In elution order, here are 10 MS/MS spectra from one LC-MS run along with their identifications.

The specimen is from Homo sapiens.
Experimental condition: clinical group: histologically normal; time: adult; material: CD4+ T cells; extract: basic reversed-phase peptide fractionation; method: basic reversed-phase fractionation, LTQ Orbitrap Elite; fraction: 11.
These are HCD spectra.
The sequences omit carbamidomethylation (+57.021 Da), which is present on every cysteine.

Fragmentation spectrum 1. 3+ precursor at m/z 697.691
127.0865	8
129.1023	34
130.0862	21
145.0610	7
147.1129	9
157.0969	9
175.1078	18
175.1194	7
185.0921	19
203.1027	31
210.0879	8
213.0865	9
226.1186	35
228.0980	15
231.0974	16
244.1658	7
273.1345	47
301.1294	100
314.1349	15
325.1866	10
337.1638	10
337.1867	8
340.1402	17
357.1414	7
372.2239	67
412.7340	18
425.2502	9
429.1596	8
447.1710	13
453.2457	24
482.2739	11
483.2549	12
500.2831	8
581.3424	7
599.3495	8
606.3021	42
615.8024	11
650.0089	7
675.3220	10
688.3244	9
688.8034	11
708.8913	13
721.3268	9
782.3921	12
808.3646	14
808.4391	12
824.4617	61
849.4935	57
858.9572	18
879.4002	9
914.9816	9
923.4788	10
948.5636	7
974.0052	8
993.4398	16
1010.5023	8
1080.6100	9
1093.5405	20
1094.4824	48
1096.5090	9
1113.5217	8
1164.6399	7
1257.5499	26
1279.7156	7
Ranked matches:
1. [Carbamyl]-TTETAQHAQGAKPQVQPQK [0.99]
PTMs: carbamylation on the N-terminus
Observed mass: 2090.051 Da
Stretches of unproven order: A5-Q6, A8-Q9, G10-K12, P13-Q14, P17-Q18
Ion assignments:
127.0865	8	?
129.1023	34	y1-H2O
130.0862	21	y1-NH3
145.0610	7	b1
147.1129	9	y1
157.0969	9	?
175.1078	18	?
175.1194	7	?
185.0921	19	?
203.1027	31	?
210.0879	8	?
213.0865	9	?
226.1186	35	?
228.0980	15	b2-H2O
231.0974	16	?
244.1658	7	?
273.1345	47	?
301.1294	100	?
314.1349	15	?
325.1866	10	internal-PQV
337.1638	10	internal-AQH
337.1867	8	?
340.1402	17	?
357.1414	7	b3-H2O
372.2239	67	y3
412.7340	18	y7^2
425.2502	9	internal-AKPQ
429.1596	8	?
447.1710	13	?
453.2457	24	internal-PQVQ
482.2739	11	y4-H2O
483.2549	12	y4-NH3
500.2831	8	y4
581.3424	7	?
599.3495	8	y5
606.3021	42	?
615.8024	11	?
650.0089	7	?
675.3220	10	?
688.3244	9	?
688.8034	11	?
708.8913	13	y13^2
721.3268	9	?
782.3921	12	?
808.3646	14	?
808.4391	12	y15^2
824.4617	61	y7
849.4935	57	?
858.9572	18	y16^2
879.4002	9	?
914.9816	9	y17-NH3^2
923.4788	10	y17^2
948.5636	7	?
974.0052	8	y18^2
993.4398	16	b9-H2O
1010.5023	8	?
1080.6100	9	y10
1093.5405	20	?
1094.4824	48	?
1096.5090	9	?
1113.5217	8	?
1164.6399	7	?
1257.5499	26	?
1279.7156	7	y12

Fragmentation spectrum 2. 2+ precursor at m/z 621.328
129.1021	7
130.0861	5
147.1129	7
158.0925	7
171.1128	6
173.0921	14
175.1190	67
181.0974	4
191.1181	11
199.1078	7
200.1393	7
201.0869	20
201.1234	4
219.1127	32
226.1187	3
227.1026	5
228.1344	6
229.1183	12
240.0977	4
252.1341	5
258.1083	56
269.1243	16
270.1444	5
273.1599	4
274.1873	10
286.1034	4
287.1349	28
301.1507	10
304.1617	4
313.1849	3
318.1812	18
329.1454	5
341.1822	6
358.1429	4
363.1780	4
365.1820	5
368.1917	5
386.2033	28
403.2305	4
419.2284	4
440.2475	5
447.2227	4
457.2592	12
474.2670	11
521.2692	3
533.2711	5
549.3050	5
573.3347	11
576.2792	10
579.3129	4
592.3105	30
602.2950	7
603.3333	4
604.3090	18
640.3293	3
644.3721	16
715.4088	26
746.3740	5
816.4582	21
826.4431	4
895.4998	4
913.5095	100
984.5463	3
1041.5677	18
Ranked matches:
1. AEGAPTAAVAEVR [0.99]
PTMs: none
Observed mass: 1240.641 Da
Stretches of unproven order: A1-E2
Ion assignments:
129.1021	7	?
130.0861	5	?
147.1129	7	?
158.0925	7	y1-NH3
171.1128	6	internal-AV
173.0921	14	a2
175.1190	67	y1
181.0974	4	internal-PT-H2O
191.1181	11	?
199.1078	7	internal-PT
200.1393	7	?
201.0869	20	b2
201.1234	4	internal-EV-CO
219.1127	32	?
226.1187	3	internal-GAP
227.1026	5	?
228.1344	6	?
229.1183	12	internal-EV
240.0977	4	b3-H2O
252.1341	5	internal-APT-H2O
258.1083	56	b3
269.1243	16	?
270.1444	5	internal-APT
273.1599	4	?
274.1873	10	y2
286.1034	4	?
287.1349	28	?
301.1507	10	a4
304.1617	4	?
313.1849	3	internal-AAVA
318.1812	18	?
329.1454	5	b4
341.1822	6	internal-APTA
358.1429	4	?
363.1780	4	?
365.1820	5	?
368.1917	5	?
386.2033	28	y3-NH3
403.2305	4	y3
419.2284	4	?
440.2475	5	internal-PTAAV
447.2227	4	?
457.2592	12	y9^2
474.2670	11	y4
521.2692	3	?
533.2711	5	?
549.3050	5	?
573.3347	11	y5
576.2792	10	?
579.3129	4	?
592.3105	30	?
602.2950	7	?
603.3333	4	?
604.3090	18	?
640.3293	3	?
644.3721	16	y6
715.4088	26	y7
746.3740	5	?
816.4582	21	y8
826.4431	4	?
895.4998	4	y9-H2O
913.5095	100	y9
984.5463	3	y10
1041.5677	18	y11

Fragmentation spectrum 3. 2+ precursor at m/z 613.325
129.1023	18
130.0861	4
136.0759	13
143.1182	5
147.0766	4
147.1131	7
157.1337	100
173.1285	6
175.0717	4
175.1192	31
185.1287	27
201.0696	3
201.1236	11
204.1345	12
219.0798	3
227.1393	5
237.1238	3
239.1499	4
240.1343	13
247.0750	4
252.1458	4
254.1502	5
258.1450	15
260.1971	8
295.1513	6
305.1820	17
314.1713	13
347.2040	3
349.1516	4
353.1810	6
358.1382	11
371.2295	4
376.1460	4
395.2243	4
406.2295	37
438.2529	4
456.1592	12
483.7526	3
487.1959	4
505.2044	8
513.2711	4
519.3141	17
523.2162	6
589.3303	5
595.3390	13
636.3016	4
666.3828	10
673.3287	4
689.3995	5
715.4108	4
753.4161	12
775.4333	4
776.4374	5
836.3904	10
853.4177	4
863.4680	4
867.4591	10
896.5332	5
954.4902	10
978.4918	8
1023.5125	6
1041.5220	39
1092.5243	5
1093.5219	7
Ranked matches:
1. AISSNSFITTGK [0.99]
PTMs: none
Observed mass: 1224.635 Da
Stretches of unproven order: A1-I2
Ion assignments:
129.1023	18	y1-H2O
130.0861	4	y1-NH3
136.0759	13	?
143.1182	5	?
147.0766	4	internal-SS-CO
147.1131	7	y1
157.1337	100	a2
173.1285	6	internal-IS-CO
175.0717	4	internal-SS
175.1192	31	?
185.1287	27	b2
201.0696	3	?
201.1236	11	internal-IS
204.1345	12	y2
219.0798	3	?
227.1393	5	?
237.1238	3	?
239.1499	4	?
240.1343	13	?
247.0750	4	?
252.1458	4	?
254.1502	5	b3-H2O
258.1450	15	?
260.1971	8	?
295.1513	6	?
305.1820	17	y3
314.1713	13	?
347.2040	3	?
349.1516	4	internal-NSF
353.1810	6	?
358.1382	11	?
371.2295	4	?
376.1460	4	internal-SSNS
395.2243	4	?
406.2295	37	y4
438.2529	4	?
456.1592	12	?
483.7526	3	?
487.1959	4	?
505.2044	8	?
513.2711	4	?
519.3141	17	y5
523.2162	6	?
589.3303	5	?
595.3390	13	?
636.3016	4	?
666.3828	10	y6
673.3287	4	?
689.3995	5	?
715.4108	4	?
753.4161	12	y7
775.4333	4	?
776.4374	5	?
836.3904	10	?
853.4177	4	?
863.4680	4	?
867.4591	10	y8
896.5332	5	?
954.4902	10	y9
978.4918	8	?
1023.5125	6	y10-H2O
1041.5220	39	y10
1092.5243	5	?
1093.5219	7	?

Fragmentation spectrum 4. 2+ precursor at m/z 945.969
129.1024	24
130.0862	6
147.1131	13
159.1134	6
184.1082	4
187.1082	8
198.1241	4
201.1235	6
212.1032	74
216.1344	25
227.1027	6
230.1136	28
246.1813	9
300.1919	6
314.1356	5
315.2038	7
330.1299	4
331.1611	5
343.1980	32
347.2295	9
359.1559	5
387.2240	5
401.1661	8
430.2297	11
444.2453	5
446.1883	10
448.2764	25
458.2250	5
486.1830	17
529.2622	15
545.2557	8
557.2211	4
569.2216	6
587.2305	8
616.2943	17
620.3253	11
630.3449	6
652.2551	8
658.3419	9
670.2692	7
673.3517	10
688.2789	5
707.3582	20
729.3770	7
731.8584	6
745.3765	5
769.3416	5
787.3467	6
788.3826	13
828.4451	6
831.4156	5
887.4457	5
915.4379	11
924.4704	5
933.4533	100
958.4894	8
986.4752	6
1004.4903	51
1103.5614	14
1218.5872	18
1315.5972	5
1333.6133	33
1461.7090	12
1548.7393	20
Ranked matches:
1. [Carbamyl]-SVLSKDDVAPESGDTTVK [0.99]
PTMs: carbamylation on the N-terminus
Observed mass: 1889.923 Da
Stretches of unproven order: S1-V2, P10-E11, G13-D14
Ion assignments:
129.1024	24	y1-H2O
130.0862	6	y1-NH3
147.1131	13	y1
159.1134	6	?
184.1082	4	?
187.1082	8	?
198.1241	4	internal-SK-H2O
201.1235	6	internal-LS
212.1032	74	b2-H2O
216.1344	25	internal-SK
227.1027	6	internal-PE
230.1136	28	b2
246.1813	9	y2
300.1919	6	internal-VLS
314.1356	5	internal-PES
315.2038	7	a3
330.1299	4	internal-DDV
331.1611	5	internal-SKD
343.1980	32	b3
347.2295	9	y3
359.1559	5	internal-KDD
387.2240	5	?
401.1661	8	internal-DDVA
430.2297	11	b4
444.2453	5	internal-LSKD
446.1883	10	internal-SKDD
448.2764	25	y4
458.2250	5	y9-H2O^2
486.1830	17	internal-PESGD
529.2622	15	?
545.2557	8	?
557.2211	4	?
569.2216	6	?
587.2305	8	internal-PESGDT
616.2943	17	?
620.3253	11	y6
630.3449	6	?
652.2551	8	?
658.3419	9	?
670.2692	7	?
673.3517	10	b6
688.2789	5	?
707.3582	20	y7
729.3770	7	?
731.8584	6	?
745.3765	5	?
769.3416	5	?
787.3467	6	?
788.3826	13	b7
828.4451	6	?
831.4156	5	y16^2
887.4457	5	b8
915.4379	11	y9-H2O
924.4704	5	?
933.4533	100	y9
958.4894	8	b9
986.4752	6	y10-H2O
1004.4903	51	y10
1103.5614	14	y11
1218.5872	18	y12
1315.5972	5	y13-H2O
1333.6133	33	y13
1461.7090	12	y14
1548.7393	20	y15

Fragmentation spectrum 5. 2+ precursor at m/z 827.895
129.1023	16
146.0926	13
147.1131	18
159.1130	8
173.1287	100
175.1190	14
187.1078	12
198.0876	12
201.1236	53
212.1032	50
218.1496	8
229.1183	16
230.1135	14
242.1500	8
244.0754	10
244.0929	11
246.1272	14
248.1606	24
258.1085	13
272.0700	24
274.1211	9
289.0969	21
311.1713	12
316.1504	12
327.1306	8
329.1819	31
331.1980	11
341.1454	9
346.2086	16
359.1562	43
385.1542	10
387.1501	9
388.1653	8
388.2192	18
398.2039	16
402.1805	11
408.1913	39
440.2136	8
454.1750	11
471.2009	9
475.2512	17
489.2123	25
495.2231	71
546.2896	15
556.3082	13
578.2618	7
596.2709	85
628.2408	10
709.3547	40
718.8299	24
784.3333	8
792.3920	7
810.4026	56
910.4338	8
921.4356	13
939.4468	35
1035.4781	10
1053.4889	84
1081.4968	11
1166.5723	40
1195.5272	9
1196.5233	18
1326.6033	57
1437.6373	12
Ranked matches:
1. SLQCLNETLTSCTK [0.99]
PTMs: only the fixed ones
Observed mass: 1653.775 Da
Stretches of unproven order: S1-L2
Ion assignments:
129.1023	16	y1-H2O
146.0926	13	?
147.1131	18	y1
159.1130	8	?
173.1287	100	a2
175.1190	14	?
187.1078	12	?
198.0876	12	?
201.1236	53	b2
212.1032	50	?
218.1496	8	?
229.1183	16	?
230.1135	14	?
242.1500	8	internal-LQ
244.0754	10	?
244.0929	11	internal-NE
246.1272	14	internal-CL-CO
248.1606	24	y2
258.1085	13	?
272.0700	24	?
274.1211	9	internal-CL
289.0969	21	internal-QC
311.1713	12	b3-H2O
316.1504	12	?
327.1306	8	?
329.1819	31	b3
331.1980	11	?
341.1454	9	?
346.2086	16	?
359.1562	43	?
385.1542	10	?
387.1501	9	?
388.1653	8	internal-CLN
388.2192	18	?
398.2039	16	?
402.1805	11	internal-LQC
408.1913	39	y3
440.2136	8	?
454.1750	11	?
471.2009	9	b4-H2O
475.2512	17	?
489.2123	25	b4
495.2231	71	y4
546.2896	15	?
556.3082	13	?
578.2618	7	y5-H2O
596.2709	85	y5
628.2408	10	?
709.3547	40	y6
718.8299	24	y12-H2O^2
784.3333	8	?
792.3920	7	y7-H2O
810.4026	56	y7
910.4338	8	?
921.4356	13	y8-H2O
939.4468	35	y8
1035.4781	10	y9-H2O
1053.4889	84	y9
1081.4968	11	?
1166.5723	40	y10
1195.5272	9	?
1196.5233	18	?
1326.6033	57	y11
1437.6373	12	y12-NH3

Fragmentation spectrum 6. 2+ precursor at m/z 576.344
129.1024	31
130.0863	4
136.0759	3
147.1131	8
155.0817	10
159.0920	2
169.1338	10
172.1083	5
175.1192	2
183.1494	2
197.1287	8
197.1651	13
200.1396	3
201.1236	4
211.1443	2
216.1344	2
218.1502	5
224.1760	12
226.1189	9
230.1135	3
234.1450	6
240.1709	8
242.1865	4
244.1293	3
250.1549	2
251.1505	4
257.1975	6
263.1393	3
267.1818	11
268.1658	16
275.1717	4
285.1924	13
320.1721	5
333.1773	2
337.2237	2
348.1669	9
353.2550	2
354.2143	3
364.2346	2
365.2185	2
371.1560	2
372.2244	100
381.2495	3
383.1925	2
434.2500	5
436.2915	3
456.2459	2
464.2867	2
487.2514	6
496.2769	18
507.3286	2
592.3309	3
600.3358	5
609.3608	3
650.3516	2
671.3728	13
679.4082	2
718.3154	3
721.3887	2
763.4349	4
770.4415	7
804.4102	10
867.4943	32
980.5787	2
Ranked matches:
1. [Carbamyl]-KLPVALDPGAK [0.99]
PTMs: carbamylation on the N-terminus
Observed mass: 1150.673 Da
Stretches of unproven order: none
Ion assignments:
129.1024	31	y1-H2O
130.0863	4	y1-NH3
136.0759	3	?
147.1131	8	y1
155.0817	10	internal-PG
159.0920	2	?
169.1338	10	internal-PV-CO
172.1083	5	b1
175.1192	2	?
183.1494	2	internal-LP-CO
197.1287	8	internal-PV
197.1651	13	?
200.1396	3	y2-H2O
201.1236	4	y2-NH3
211.1443	2	internal-LP
216.1344	2	?
218.1502	5	y2
224.1760	12	?
226.1189	9	internal-PGA
230.1135	3	?
234.1450	6	?
240.1709	8	?
242.1865	4	?
244.1293	3	y5^2
250.1549	2	?
251.1505	4	?
257.1975	6	a2
263.1393	3	?
267.1818	11	b2-H2O
268.1658	16	b2-NH3
275.1717	4	y3
285.1924	13	b2
320.1721	5	?
333.1773	2	?
337.2237	2	?
348.1669	9	?
353.2550	2	?
354.2143	3	y4-H2O
364.2346	2	b3-H2O
365.2185	2	b3-NH3
371.1560	2	?
372.2244	100	y4
381.2495	3	internal-LPVA
383.1925	2	internal-LDPG
434.2500	5	y9^2
436.2915	3	?
456.2459	2	?
464.2867	2	b4-NH3
487.2514	6	y5
496.2769	18	internal-PVALD
507.3286	2	?
592.3309	3	?
600.3358	5	y6
609.3608	3	?
650.3516	2	?
671.3728	13	y7
679.4082	2	?
718.3154	3	?
721.3887	2	?
763.4349	4	b7-NH3
770.4415	7	y8
804.4102	10	?
867.4943	32	y9
980.5787	2	y10

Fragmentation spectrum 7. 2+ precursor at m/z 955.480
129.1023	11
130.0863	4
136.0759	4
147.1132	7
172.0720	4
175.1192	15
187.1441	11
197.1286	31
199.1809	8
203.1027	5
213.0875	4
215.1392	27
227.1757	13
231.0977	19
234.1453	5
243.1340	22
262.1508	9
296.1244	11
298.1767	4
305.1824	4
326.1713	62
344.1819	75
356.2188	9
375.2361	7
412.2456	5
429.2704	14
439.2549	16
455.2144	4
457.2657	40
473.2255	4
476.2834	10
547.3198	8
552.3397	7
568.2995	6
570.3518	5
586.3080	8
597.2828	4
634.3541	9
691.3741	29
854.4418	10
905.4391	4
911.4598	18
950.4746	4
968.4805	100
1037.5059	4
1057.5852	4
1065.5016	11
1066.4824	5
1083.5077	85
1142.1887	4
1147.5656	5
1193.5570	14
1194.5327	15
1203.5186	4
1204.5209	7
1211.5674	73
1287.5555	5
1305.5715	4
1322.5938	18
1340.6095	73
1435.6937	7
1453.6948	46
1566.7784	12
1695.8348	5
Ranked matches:
1. ITELLEQN[Deamidated]GGYGSATLSR [0.99]
PTMs: deamidation on N8
Observed mass: 1908.945 Da
Stretches of unproven order: I1-T2
Ion assignments:
129.1023	11	?
130.0863	4	?
136.0759	4	imm. Y
147.1132	7	?
172.0720	4	?
175.1192	15	y1
187.1441	11	a2
197.1286	31	b2-H2O
199.1809	8	internal-LL-CO
203.1027	5	internal-TE-CO
213.0875	4	internal-TE-H2O
215.1392	27	b2
227.1757	13	internal-LL
231.0977	19	internal-TE
234.1453	5	?
243.1340	22	internal-EL
262.1508	9	y2
296.1244	11	?
298.1767	4	?
305.1824	4	?
326.1713	62	b3-H2O
344.1819	75	b3
356.2188	9	internal-ELL
375.2361	7	y3
412.2456	5	?
429.2704	14	a4
439.2549	16	b4-H2O
455.2144	4	?
457.2657	40	b4
473.2255	4	?
476.2834	10	y4
547.3198	8	y5
552.3397	7	b5-H2O
568.2995	6	?
570.3518	5	b5
586.3080	8	?
597.2828	4	y12-H2O^2
634.3541	9	y6
691.3741	29	y7
854.4418	10	y8
905.4391	4	?
911.4598	18	y9
950.4746	4	y10-H2O
968.4805	100	y10
1037.5059	4	?
1057.5852	4	?
1065.5016	11	y11-H2O
1066.4824	5	y11-NH3
1083.5077	85	y11
1142.1887	4	?
1147.5656	5	?
1193.5570	14	y12-H2O
1194.5327	15	y12-NH3
1203.5186	4	?
1204.5209	7	?
1211.5674	73	y12
1287.5555	5	?
1305.5715	4	?
1322.5938	18	y13-H2O
1340.6095	73	y13
1435.6937	7	y14-H2O
1453.6948	46	y14
1566.7784	12	y15
1695.8348	5	y16

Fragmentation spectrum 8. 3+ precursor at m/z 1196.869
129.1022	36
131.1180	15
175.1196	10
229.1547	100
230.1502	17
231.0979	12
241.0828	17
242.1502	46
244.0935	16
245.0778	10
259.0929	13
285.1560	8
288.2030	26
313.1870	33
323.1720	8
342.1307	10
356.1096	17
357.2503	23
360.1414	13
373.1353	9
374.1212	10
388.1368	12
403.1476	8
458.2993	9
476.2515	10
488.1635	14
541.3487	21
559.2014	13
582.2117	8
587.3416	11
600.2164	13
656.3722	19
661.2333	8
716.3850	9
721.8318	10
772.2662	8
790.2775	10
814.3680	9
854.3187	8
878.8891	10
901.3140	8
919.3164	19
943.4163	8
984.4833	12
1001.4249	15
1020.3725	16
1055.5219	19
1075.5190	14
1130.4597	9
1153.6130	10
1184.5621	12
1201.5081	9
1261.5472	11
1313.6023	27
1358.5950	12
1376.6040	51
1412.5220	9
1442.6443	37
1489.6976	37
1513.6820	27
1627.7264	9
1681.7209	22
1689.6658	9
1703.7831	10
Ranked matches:
1. LQAYLEEHAEEEANEEDVLGDETEEEETKPI [0.99]
PTMs: none
Observed mass: 3587.585 Da
Stretches of unproven order: L1-Q2, L5-H8, D17-V18, G20-E22, T23-E25, P30-I31
Ion assignments:
129.1022	36	?
131.1180	15	?
175.1196	10	?
229.1547	100	y2
230.1502	17	internal-TK
231.0979	12	internal-ET
241.0828	17	internal-EE-H2O
242.1502	46	b2
244.0935	16	internal-NE
245.0778	10	internal-ED
259.0929	13	internal-EE
285.1560	8	?
288.2030	26	?
313.1870	33	b3
323.1720	8	?
342.1307	10	internal-ETE-H2O
356.1096	17	internal-EED-H2O
357.2503	23	y3
360.1414	13	internal-ETE
373.1353	9	internal-NEE
374.1212	10	internal-EED
388.1368	12	internal-EEE
403.1476	8	internal-GDET
458.2993	9	y4
476.2515	10	b4
488.1635	14	internal-NEED
541.3487	21	?
559.2014	13	?
582.2117	8	?
587.3416	11	y5
600.2164	13	?
656.3722	19	?
661.2333	8	?
716.3850	9	y6
721.8318	10	b12^2
772.2662	8	?
790.2775	10	?
814.3680	9	b14^2
854.3187	8	?
878.8891	10	b15^2
901.3140	8	?
919.3164	19	?
943.4163	8	b16^2
984.4833	12	b8
1001.4249	15	?
1020.3725	16	?
1055.5219	19	b9
1075.5190	14	y9
1130.4597	9	?
1153.6130	10	?
1184.5621	12	b10
1201.5081	9	?
1261.5472	11	?
1313.6023	27	b11
1358.5950	12	y12-H2O
1376.6040	51	y12
1412.5220	9	?
1442.6443	37	b12
1489.6976	37	y13
1513.6820	27	b13
1627.7264	9	b14
1681.7209	22	?
1689.6658	9	?
1703.7831	10	y15

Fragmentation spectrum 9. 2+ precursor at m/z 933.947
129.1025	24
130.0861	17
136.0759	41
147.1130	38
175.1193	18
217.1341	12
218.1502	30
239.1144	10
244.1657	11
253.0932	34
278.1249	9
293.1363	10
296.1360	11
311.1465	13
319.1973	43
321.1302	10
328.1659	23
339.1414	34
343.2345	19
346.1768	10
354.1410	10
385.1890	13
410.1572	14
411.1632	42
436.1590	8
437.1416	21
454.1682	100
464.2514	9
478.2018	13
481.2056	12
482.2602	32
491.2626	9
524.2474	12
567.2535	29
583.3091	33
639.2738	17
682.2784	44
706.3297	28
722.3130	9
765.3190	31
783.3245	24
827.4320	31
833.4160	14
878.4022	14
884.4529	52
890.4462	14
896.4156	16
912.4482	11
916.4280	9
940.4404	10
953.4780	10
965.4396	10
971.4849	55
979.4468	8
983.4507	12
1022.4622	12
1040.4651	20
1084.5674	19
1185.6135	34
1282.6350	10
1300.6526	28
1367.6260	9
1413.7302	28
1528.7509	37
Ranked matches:
1. [Carbamyl]-GTHDLDTLSGPFTYTAK [0.99]
PTMs: carbamylation on the N-terminus
Observed mass: 1865.879 Da
Stretches of unproven order: G1-T2, P11-F12
Ion assignments:
129.1025	24	y1-H2O
130.0861	17	y1-NH3
136.0759	41	imm. Y
147.1130	38	y1
175.1193	18	?
217.1341	12	?
218.1502	30	y2
239.1144	10	internal-TH
244.1657	11	?
253.0932	34	internal-HD
278.1249	9	?
293.1363	10	?
296.1360	11	?
311.1465	13	a3
319.1973	43	y3
321.1302	10	b3-H2O
328.1659	23	internal-PFT-H2O
339.1414	34	b3
343.2345	19	?
346.1768	10	internal-PFT
354.1410	10	internal-THD
385.1890	13	?
410.1572	14	?
411.1632	42	?
436.1590	8	b4-H2O
437.1416	21	?
454.1682	100	b4
464.2514	9	y4-H2O
478.2018	13	?
481.2056	12	internal-HDLD
482.2602	32	y4
491.2626	9	?
524.2474	12	?
567.2535	29	b5
583.3091	33	y5
639.2738	17	?
682.2784	44	b6
706.3297	28	?
722.3130	9	?
765.3190	31	b7-H2O
783.3245	24	b7
827.4320	31	y7
833.4160	14	y15^2
878.4022	14	b8-H2O
884.4529	52	y8
890.4462	14	?
896.4156	16	b8
912.4482	11	?
916.4280	9	?
940.4404	10	?
953.4780	10	y9-H2O
965.4396	10	b9-H2O
971.4849	55	y9
979.4468	8	?
983.4507	12	b9
1022.4622	12	b10-H2O
1040.4651	20	b10
1084.5674	19	y10
1185.6135	34	y11
1282.6350	10	y12-H2O
1300.6526	28	y12
1367.6260	9	b13-H2O
1413.7302	28	y13
1528.7509	37	y14

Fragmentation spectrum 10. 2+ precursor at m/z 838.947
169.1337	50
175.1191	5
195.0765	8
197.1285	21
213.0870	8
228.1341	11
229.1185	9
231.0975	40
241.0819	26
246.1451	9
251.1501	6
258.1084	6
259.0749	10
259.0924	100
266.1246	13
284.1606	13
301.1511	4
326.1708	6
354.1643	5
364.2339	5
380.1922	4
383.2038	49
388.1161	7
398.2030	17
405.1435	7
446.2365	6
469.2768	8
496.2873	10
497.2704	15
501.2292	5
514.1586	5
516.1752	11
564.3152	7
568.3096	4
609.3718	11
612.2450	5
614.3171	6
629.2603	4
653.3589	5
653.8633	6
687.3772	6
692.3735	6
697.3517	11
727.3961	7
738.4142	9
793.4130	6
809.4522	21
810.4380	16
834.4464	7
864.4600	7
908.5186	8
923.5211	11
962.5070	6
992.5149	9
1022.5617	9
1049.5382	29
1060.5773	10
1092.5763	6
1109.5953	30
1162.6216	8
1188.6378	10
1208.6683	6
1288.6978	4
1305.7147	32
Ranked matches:
1. EEIPVSNVAELLHQV [0.99]
PTMs: none
Observed mass: 1675.879 Da
Stretches of unproven order: Q14-V15
Ion assignments:
169.1337	50	internal-PV-CO
175.1191	5	?
195.0765	8	?
197.1285	21	internal-PV
213.0870	8	?
228.1341	11	y2-H2O
229.1185	9	y2-NH3
231.0975	40	a2
241.0819	26	b2-H2O
246.1451	9	y2
251.1501	6	internal-LH
258.1084	6	?
259.0749	10	?
259.0924	100	b2
266.1246	13	internal-HQ
284.1606	13	internal-PVS
301.1511	4	internal-VSN
326.1708	6	?
354.1643	5	b3-H2O
364.2339	5	internal-LLH
380.1922	4	?
383.2038	49	y3
388.1161	7	?
398.2030	17	internal-PVSN
405.1435	7	?
446.2365	6	?
469.2768	8	?
496.2873	10	y4
497.2704	15	internal-PVSNV
501.2292	5	?
514.1586	5	?
516.1752	11	?
564.3152	7	?
568.3096	4	internal-PVSNVA
609.3718	11	y5
612.2450	5	?
614.3171	6	?
629.2603	4	?
653.3589	5	y12^2
653.8633	6	y12^2 M+1
687.3772	6	?
692.3735	6	?
697.3517	11	?
727.3961	7	?
738.4142	9	y6
793.4130	6	?
809.4522	21	y7
810.4380	16	?
834.4464	7	?
864.4600	7	?
908.5186	8	y8
923.5211	11	?
962.5070	6	?
992.5149	9	?
1022.5617	9	y9
1049.5382	29	?
1060.5773	10	?
1092.5763	6	y10-NH3
1109.5953	30	y10
1162.6216	8	?
1188.6378	10	?
1208.6683	6	y11
1288.6978	4	y12-NH3
1305.7147	32	y12